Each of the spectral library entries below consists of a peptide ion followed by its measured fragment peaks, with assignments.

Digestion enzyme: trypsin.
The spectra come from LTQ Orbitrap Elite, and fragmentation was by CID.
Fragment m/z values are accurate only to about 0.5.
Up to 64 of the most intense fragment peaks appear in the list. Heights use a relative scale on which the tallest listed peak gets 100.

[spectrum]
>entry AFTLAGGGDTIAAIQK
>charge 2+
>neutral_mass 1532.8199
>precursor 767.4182
n	m/e	abundance	Annotation
1	275.11	5	y2
2	302.18	7	b3-H2O
3	320.20	7	b3
4	339.23	4
5	388.29	13	y3
6	396.29	5
7	415.28	6	b4-H2O
8	459.29	23	y4
9	476.38	6	a5
10	486.35	14	b5-H2O
11	504.27	13	b5
12	530.34	23	y5
13	543.36	14	b6-H2O
14	600.40	11	b7-H2O
15	607.97	5	y13^2
16	610.79	7
17	611.61	8
18	635.57	5
19	640.66	7
20	643.65	10
21	644.70	5
22	649.51	9	y14-H2O^2
23	657.58	6
24	658.45	14	y14^2
25	659.87	4
26	675.47	5	b8
27	685.83	6
28	699.08	10
29	699.82	4
30	735.65	12
31	740.05	12
32	744.60	9	y7
33	746.51	7
34	749.38	19
35	750.42	6
36	751.53	6
37	755.34	10
38	758.34	15	precursor-H2O^2
39	859.57	6	y8
40	861.30	7
41	862.55	7
42	872.63	6
43	890.52	9
44	916.62	23	y9
45	968.44	6
46	973.56	37	y10
47	986.57	11	b11-H2O
48	1004.57	8	b11
49	1012.49	7	y11-H2O
50	1029.49	5
51	1030.62	100	y11
52	1054.37	7
53	1057.59	9	b12-H2O
54	1075.21	6
55	1075.87	9
56	1077.80	5
57	1101.60	47	y12
58	1128.62	6	b13-H2O
59	1129.75	5	b13-H2O+i
60	1146.67	12	b13
61	1214.74	5	y13
62	1241.77	11	b14-H2O
63	1259.61	17	b14
64	1387.93	7
Confidence: 99%

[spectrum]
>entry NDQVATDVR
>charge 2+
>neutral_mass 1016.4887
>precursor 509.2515
n	m/e	abundance	Annotation
1	230.03	4	b2
2	274.09	10	y2
3	343.03	4
4	358.08	15	b3
5	385.76	4
6	389.20	8	y3
7	393.57	9
8	394.63	9
9	400.40	3
10	401.38	3
11	411.02	2
12	415.61	4
13	429.09	6
14	439.34	4
15	440.27	3
16	444.86	5
17	450.31	3
18	451.35	3
19	452.29	8	y8^2
20	457.13	25	b4
21	459.45	3
22	461.37	3
23	462.34	3
24	464.42	3
25	465.47	5
26	469.33	5
27	473.37	3
28	476.53	4
29	477.59	7
30	481.34	2
31	482.29	4
32	483.38	4
33	486.89	4
34	487.70	4
35	490.33	13	y4
36	491.35	25
37	492.24	13
38	495.33	3
39	496.45	4
40	497.33	3
41	499.98	100	precursor-H2O^2
42	500.70	20
43	528.25	4	b5
44	560.44	3
45	561.30	46	y5
46	562.34	4	y5+i
47	604.32	3
48	611.32	3	b6-H2O
49	617.49	5
50	655.14	3
51	656.09	3
52	660.38	18	y6
53	661.36	4	y6+i
54	705.58	3
55	718.35	6
56	719.43	3
57	726.29	3	b7-H2O
58	744.44	3	b7
59	775.53	2
60	788.50	14	y7
61	789.40	3	y7+i
62	805.42	4
63	806.43	5
64	843.52	3	b8
Confidence: 99%

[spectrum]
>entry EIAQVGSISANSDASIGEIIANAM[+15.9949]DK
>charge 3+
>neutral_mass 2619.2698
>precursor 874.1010
n	m/e	abundance	Annotation
1	480.26	20	y4
2	530.25	15
3	541.36	18	b5
4	594.22	72	y5
5	595.37	16	y5+i
6	601.29	13
7	665.33	75	y6
8	666.40	23	y6+i
9	706.91	19	b15-H2O^2
10	716.48	15
11	761.48	20
12	763.14	35
13	764.09	20
14	768.56	14
15	772.81	15
16	774.38	14
17	778.33	100	y7
18	779.38	15	y7+i
19	780.35	27
20	781.45	18
21	794.04	14
22	798.54	40	b8
23	799.43	13	b8+i
24	801.10	13	b17^2
25	803.30	18
26	816.82	13
27	820.58	15
28	833.49	15
29	842.46	14
30	847.88	20
31	852.23	22
32	853.18	16
33	856.53	62	b18-H2O^2
34	857.47	17
35	862.06	14
36	865.14	14
37	891.47	24	y8
38	911.28	19
39	912.33	15
40	913.18	15
41	921.84	26
42	922.51	24
43	969.84	16
44	978.80	36	b20^2
45	983.37	13
46	1013.95	32	b21^2
47	1014.69	23
48	1020.51	26	y9
49	1031.98	20
50	1040.72	76	y21^2
51	1060.51	23	y10-NH3
52	1071.48	15
53	1077.68	60	y10
54	1078.70	24	y10+i
55	1090.29	20	y22^2
56	1107.03	20	b23^2
57	1153.88	20
58	1172.84	14
59	1189.59	16	y24^2
60	1201.71	51
61	1229.69	14
62	1343.75	18	b14
63	1412.64	25	b15-H2O
64	1413.73	15	b15-H2O+i
Confidence: 99%

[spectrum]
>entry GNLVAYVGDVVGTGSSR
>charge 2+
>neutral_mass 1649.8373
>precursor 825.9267
n	m/e	abundance	Annotation
1	406.29	12	y4
2	410.29	6
3	438.27	8	b5-NH3
4	455.32	6	b5
5	507.30	15	y5
6	546.37	11	y6-H2O
7	547.50	5	y6-H2O+i
8	564.30	58	y6
9	565.35	14	y6+i
10	601.39	12	b6-NH3
11	618.39	7	b6
12	663.42	34	y7
13	664.46	7	y7+i
14	672.42	10
15	699.67	6
16	700.41	38	b7-NH3
17	701.47	14	b7-NH3+i
18	717.49	11	b7
19	718.55	8
20	728.54	5
21	753.98	7
22	757.48	14	b8-NH3
23	758.45	6	b8-NH3+i
24	762.45	12	y8
25	774.22	7
26	785.29	6
27	786.20	5
28	790.88	6
29	799.63	6
30	804.36	7
31	805.45	7
32	808.27	26
33	809.12	17
34	811.45	9
35	814.17	9
36	817.09	6	precursor-H2O^2
37	859.55	6	y9-H2O
38	877.53	23	y9
39	878.58	7	y9+i
40	889.70	7
41	890.51	6
42	916.61	13
43	934.56	100	y10
44	935.52	42	y10+i
45	960.59	6	a10
46	971.52	9	b10-NH3
47	988.59	16	b10
48	989.54	7	b10+i
49	1015.56	5	y11-H2O
50	1033.52	37	y11
51	1034.67	19	y11+i
52	1069.69	7	b11-H2O
53	1070.57	15	b11-NH3
54	1084.44	8
55	1086.94	6
56	1087.66	39	b11
57	1088.67	15	b11+i
58	1108.92	5
59	1144.80	8	b12
60	1196.61	26	y12
61	1197.64	10	y12+i
62	1245.68	7	b13
63	1267.68	33	y13
64	1268.75	17	y13+i
Confidence: 99%

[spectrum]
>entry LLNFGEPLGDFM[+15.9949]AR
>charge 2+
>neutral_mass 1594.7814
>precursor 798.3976
n	m/e	abundance	Annotation
1	448.23	5
2	488.29	4	b4
3	526.33	6
4	540.32	3	y4
5	544.38	6
6	561.36	5
7	629.42	7
8	639.40	4
9	646.33	5	a6
10	655.41	5	y5
11	656.47	4
12	657.35	27	b6-NH3
13	667.70	5
14	668.65	4
15	674.47	16	b6
16	676.45	4
17	684.48	3
18	685.38	10	y12^2
19	690.06	4
20	696.59	6
21	710.69	4
22	712.32	18	y6
23	725.35	3
24	733.35	3
25	734.43	3
26	741.72	6
27	747.20	6
28	753.56	5
29	754.51	3
30	757.68	5
31	760.02	8
32	762.12	4
33	763.37	4
34	765.66	7
35	766.71	7
36	770.60	4
37	771.55	4
38	776.08	7
39	777.30	6
40	780.23	20
41	781.23	14
42	782.38	4
43	783.41	3
44	784.51	4
45	786.15	13
46	788.91	3
47	789.55	5
48	858.51	8
49	867.52	4	b8-NH3
50	884.48	8	b8
51	895.88	4
52	898.32	4
53	917.35	4
54	918.56	4
55	922.44	100	y8
56	923.32	8	y8+i
57	973.75	6
58	980.36	4
59	1005.42	4
60	1051.61	7
61	1089.85	6
62	1108.50	27	y10
63	1255.68	11	y11
64	1369.74	3
Confidence: 99%

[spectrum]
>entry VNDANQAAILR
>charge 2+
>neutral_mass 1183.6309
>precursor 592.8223
n	m/e	abundance	Annotation
1	214.10	10	b2
2	248.97	9
3	288.14	47	y2
4	301.24	6	a3
5	311.19	7	b3-H2O
6	329.20	20	b3
7	355.24	7
8	400.21	14	b4
9	401.29	56	y3
10	468.59	28
11	472.31	72	y4
12	486.32	7
13	497.29	7	b5-NH3
14	509.30	16
15	510.31	9
16	514.14	20	b5
17	521.37	9
18	525.45	11
19	528.15	9
20	534.48	8	y10-H2O^2
21	535.56	6
22	543.36	100	y5
23	544.67	8
24	552.22	8
25	560.93	72
26	563.02	6
27	566.38	9
28	570.14	7
29	571.53	13
30	574.59	30
31	575.60	53
32	578.23	7
33	580.89	20
34	583.65	89	precursor-H2O^2
35	584.36	39
36	608.40	13
37	625.17	19
38	636.43	7
39	642.40	8	b6
40	671.49	41	y6
41	675.36	43
42	676.50	16
43	679.55	8
44	696.53	19
45	713.50	14
46	749.42	7
47	750.47	14
48	766.74	9
49	767.47	25	y7-H2O or b8-NH3
50	768.45	7
51	784.48	12	b8
52	785.51	84	y7
53	786.56	7	y7+i
54	811.51	7
55	822.51	15
56	856.54	36	y8
57	875.56	10
58	880.45	22	b9-NH3
59	897.50	22	b9
60	935.56	8
61	942.54	7
62	971.55	90	y9
63	1010.57	15	b10
64	1096.61	12
Confidence: 99%